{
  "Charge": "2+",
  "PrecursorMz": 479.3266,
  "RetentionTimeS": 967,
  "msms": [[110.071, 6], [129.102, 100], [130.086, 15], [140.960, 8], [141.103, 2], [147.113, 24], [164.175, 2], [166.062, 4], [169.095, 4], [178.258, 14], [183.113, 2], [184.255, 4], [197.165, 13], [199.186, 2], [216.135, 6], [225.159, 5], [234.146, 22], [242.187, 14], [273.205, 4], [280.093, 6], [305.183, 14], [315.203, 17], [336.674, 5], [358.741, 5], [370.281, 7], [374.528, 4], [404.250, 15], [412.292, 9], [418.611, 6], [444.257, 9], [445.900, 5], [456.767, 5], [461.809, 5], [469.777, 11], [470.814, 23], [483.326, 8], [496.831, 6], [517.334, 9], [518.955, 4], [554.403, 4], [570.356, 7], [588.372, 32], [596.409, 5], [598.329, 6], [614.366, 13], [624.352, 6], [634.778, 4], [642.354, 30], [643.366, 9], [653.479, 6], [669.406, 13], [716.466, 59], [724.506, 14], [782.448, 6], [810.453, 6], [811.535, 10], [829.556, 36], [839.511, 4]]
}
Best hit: KLKAIVASK
Confidence in the match: 99%
Alternatives: none
Modified residues: none
Calculated monoisotopic mass: 956.6383 Da
Precursor error: +0.4 ppm
Matched intensity: 63%
Protein's organism: Homo sapiens
Observed mass: 956.639 Da
Residues the ladder does not order: none
Ions assigned:
mz,ion
129.102,y1-18
130.086,y1-17
147.113,y1
216.135,y2-18
225.159,b2-17
234.146,y2
242.187,b2
305.183,y3
358.741,y7^2
370.281,b3
404.250,y4
412.292,internal KAIV
470.814,prec-17^2
517.334,y5
554.403,b5
570.356,y6-18
588.372,y6
653.479,b6
716.466,y7
724.506,b7
811.535,b8
829.556,y8

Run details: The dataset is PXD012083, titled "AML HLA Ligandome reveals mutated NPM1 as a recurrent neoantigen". The sample under study is from Homo sapiens. Recorded for this sample: clinical group: acute myeloid leukemia; extract: HLA-bound peptides (immunoprecipitation). The spectra come from peptides that were not subjected to protease digestion. Peptide fragmentation: HCD.